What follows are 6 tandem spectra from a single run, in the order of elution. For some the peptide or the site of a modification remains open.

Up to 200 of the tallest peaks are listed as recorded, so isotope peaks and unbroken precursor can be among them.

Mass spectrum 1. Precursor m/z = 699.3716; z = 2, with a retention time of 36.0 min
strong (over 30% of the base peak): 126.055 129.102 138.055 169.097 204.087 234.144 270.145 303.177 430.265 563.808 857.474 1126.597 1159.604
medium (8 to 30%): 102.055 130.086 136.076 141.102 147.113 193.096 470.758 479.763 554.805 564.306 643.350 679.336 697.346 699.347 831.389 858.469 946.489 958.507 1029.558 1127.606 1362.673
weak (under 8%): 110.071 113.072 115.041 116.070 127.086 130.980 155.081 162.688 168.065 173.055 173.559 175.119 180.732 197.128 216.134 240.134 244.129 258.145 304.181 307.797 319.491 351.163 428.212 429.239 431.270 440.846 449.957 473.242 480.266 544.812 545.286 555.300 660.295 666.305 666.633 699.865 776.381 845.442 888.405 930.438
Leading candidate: N[Deamidated]GVPATPSKDPVSK [strong]
Interpreted peaks: y1-H2O at 129.102, y1-NH3 at 130.086, y1 at 147.113, b2 at 173.055, y2-H2O at 216.134, y2 at 234.144, a3 at 244.129, int. PAT at 270.145, b4-H2O at 351.163, int. PSKD at 428.212, y8++ at 429.239, y4 at 430.265, y4 M+1 at 431.270, y9-H2O++ at 470.758, y9++ at 479.763, y9++ M+1 at 480.266, y5 at 545.286, y11-H2O++ at 554.805, y11-NH3++ at 555.300, y11++ at 563.808, y11++ M+1 at 564.306, y8 at 857.474, y10 at 1029.558, y11 at 1126.597, y11 M+1 at 1127.606

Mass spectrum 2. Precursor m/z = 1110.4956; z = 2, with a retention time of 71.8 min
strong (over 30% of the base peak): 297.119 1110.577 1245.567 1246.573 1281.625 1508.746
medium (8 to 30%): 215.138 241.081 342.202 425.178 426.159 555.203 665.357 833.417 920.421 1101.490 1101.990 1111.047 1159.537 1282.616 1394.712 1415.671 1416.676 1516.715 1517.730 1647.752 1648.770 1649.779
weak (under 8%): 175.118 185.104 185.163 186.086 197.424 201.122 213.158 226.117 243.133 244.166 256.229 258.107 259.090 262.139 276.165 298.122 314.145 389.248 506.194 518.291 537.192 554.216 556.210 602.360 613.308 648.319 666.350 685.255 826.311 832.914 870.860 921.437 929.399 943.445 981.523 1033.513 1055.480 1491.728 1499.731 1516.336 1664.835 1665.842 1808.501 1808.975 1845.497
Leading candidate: QGQEEMTGISSQYDFENKK selected as M+1 [very strong]
Interpreted peaks: b2 at 186.086, b3-NH3 at 297.119, b3-NH3 M+1 at 298.122, b3 at 314.145, y3 at 389.248, b4-H2O at 425.178, b4-NH3 at 426.159, y4 at 518.291, b5-H2O at 554.216, b5-NH3 at 555.203, b5-NH3 M+1 at 556.210, y5 at 665.357, b6-H2O at 685.255, y7 at 943.445, y10 at 1245.567, y10 M+1 at 1246.573, y12 at 1415.671, y12 M+1 at 1416.676, y13 at 1516.715, y13 M+1 at 1517.730, y14 at 1647.752

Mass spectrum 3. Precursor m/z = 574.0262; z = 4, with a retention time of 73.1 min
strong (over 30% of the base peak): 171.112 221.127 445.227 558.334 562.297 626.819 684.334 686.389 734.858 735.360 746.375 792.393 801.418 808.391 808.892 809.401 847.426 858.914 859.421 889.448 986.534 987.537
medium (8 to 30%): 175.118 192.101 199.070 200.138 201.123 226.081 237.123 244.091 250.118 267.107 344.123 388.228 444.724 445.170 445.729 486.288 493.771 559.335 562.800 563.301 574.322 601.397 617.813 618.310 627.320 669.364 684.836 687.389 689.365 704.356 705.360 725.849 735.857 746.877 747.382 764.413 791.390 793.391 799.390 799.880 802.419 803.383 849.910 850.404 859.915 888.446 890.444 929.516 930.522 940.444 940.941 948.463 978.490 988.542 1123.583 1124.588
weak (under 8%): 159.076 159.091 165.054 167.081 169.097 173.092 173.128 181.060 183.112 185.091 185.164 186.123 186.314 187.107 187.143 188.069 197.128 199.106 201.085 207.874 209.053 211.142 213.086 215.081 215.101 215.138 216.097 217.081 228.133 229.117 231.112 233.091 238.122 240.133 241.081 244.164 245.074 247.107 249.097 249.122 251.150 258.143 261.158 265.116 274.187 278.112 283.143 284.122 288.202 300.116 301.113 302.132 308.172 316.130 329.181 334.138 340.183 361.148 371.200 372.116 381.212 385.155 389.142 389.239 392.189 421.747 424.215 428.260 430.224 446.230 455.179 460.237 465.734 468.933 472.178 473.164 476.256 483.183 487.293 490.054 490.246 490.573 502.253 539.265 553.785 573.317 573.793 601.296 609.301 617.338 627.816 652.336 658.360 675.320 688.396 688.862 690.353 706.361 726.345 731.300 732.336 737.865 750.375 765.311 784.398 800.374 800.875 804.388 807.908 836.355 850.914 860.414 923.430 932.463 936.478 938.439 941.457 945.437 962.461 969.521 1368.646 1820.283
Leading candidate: none found

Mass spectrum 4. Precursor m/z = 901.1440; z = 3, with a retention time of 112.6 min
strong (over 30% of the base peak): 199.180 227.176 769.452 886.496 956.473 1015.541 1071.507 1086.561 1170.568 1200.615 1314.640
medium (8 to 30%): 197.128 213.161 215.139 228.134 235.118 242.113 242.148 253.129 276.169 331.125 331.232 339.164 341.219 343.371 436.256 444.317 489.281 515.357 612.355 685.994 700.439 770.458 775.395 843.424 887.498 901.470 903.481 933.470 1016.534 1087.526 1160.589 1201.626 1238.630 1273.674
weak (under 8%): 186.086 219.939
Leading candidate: ILNSEAFKLEQINNAEGEANAILAK selected as M+1 [very strong]
Interpreted peaks: int. NA at 186.086, a2 at 199.180, b2 at 227.176, int. LN at 228.134, int. QI at 242.148, int. FK at 276.169, int. NSE at 331.125, y3 at 331.232, b3 at 341.219, y4 at 444.317, y5 at 515.357, y7 at 700.439, b7 at 775.395, y9 at 886.496, y9 M+1 at 887.498, b8 at 903.481, y10 at 1015.541, y11 at 1086.561, y12 at 1200.615, y12 M+1 at 1201.626, b11 at 1273.674, y13 at 1314.640

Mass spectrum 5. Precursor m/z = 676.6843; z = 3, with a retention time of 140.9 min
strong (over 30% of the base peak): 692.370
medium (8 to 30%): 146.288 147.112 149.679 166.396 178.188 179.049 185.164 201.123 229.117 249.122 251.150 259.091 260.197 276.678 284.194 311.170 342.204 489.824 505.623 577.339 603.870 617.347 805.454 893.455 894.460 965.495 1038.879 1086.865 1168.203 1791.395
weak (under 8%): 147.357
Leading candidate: HIGIGVDLEEAFEEEVLK selected as M+1 [strong]
Interpreted peaks: y1 at 147.112, int. DL-CO at 201.123, int. DL at 229.117, b2 at 251.150, int. EE at 259.091, y2 at 260.197, int. IGI at 284.194, b6 at 577.339, y5 at 617.347, b7 at 692.370, b8 at 805.454, y7 at 893.455, y7 M+1 at 894.460

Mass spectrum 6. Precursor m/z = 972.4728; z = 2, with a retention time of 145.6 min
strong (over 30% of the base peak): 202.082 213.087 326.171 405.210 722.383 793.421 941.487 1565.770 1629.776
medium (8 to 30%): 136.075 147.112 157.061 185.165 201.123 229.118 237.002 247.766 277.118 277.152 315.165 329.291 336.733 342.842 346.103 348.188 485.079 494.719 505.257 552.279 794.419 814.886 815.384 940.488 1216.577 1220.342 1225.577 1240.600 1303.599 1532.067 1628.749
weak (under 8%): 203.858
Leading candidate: SNLPDLSEM[Oxidation]FAGLFGGGSK selected as M+1 [strong]
Interpreted peaks: y1 at 147.112, int. LS at 201.123, b2 at 202.082, int. PD at 213.087, int. DL at 229.118, b3 at 315.165, int. LPD at 326.171, y4 at 348.188, y5 at 405.210, y6 at 552.279, y8 at 722.383, y9 at 793.421, y9 M+1 at 794.419, y16++ at 814.886, y16++ M+1 at 815.384, y10 at 940.488, y10 M+1 at 941.487, y12 at 1216.577, y13 at 1303.599

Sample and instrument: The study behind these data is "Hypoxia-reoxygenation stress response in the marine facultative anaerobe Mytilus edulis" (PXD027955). Sample origin: Mytilus edulis. The sample: material: digestive gland mitochondria; extract: phosphoprotein enrichment; treatment: hypoxia-reoxygenation (10 min anoxia, 15 min reoxygenation). Cleaved with trypsin. Instrument | Q Exactive.